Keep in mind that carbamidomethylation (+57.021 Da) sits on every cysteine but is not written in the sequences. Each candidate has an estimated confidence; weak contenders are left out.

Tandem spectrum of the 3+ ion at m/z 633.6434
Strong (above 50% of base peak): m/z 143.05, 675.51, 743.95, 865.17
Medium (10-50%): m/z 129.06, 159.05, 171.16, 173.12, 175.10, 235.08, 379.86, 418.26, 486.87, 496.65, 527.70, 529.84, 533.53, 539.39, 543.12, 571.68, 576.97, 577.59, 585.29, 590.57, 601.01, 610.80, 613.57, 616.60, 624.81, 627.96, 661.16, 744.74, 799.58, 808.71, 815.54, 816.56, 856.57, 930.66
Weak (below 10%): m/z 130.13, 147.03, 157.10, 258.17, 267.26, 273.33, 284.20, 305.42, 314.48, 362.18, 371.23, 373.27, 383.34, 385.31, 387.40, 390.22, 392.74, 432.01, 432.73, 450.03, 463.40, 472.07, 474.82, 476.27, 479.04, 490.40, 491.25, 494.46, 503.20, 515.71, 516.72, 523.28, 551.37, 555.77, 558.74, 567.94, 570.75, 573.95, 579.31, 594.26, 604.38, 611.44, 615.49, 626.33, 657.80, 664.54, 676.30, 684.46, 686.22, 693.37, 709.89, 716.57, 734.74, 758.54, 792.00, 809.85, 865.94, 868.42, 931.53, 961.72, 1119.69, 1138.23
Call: AVLEHYQKDGPGWQDR
Estimated probability: 99%
Modifications: none | Formula: C84H123N25O26 | Error: +0.7 ppm | Share of listed intensity explained: 43% | Bond coverage: 11 of 15 | Residues whose order the peaks leave open: A1-V2, Y6-Q7, P11-G12, Q14-D15
Assigned peaks:
| m/z | ion |
|---|---|
| 143.05 | a2 |
| 159.05 | imm W |
| 171.16 | b2 |
| 175.10 | y1 |
| 284.20 | b3 |
| 379.86 | y6(2+) |
| 418.26 | y3 |
| 496.65 | y12(3+) |
| 529.84 | y9(2+) |
| 543.12 | b9(2+) |
| 604.38 | y4 |
| 627.96 | precursor-H2O(3+) |
| 675.51 | y11(2+) |
| 743.95 | y12(2+) |
| 758.54 | y6 |
| 808.71 | y13(2+) |
| 815.54 | y7 |
| 816.56 | y7 iso1 |
| 865.17 | y14(2+) |
| 930.66 | y8 |
| 931.53 | y8 iso1 |

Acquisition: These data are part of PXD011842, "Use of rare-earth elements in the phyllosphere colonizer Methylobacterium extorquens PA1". Taxonomy: Methylorubrum extorquens PA1. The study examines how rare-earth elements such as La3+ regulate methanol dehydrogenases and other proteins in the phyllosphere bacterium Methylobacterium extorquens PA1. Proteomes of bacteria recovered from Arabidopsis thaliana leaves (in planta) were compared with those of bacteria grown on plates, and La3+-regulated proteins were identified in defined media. The digestion used trypsin. The peptide ions were fragmented by HCD; the mass spectrometer was Orbitrap Fusion. Fragment masses are of low resolution, good to about 0.5 m/z.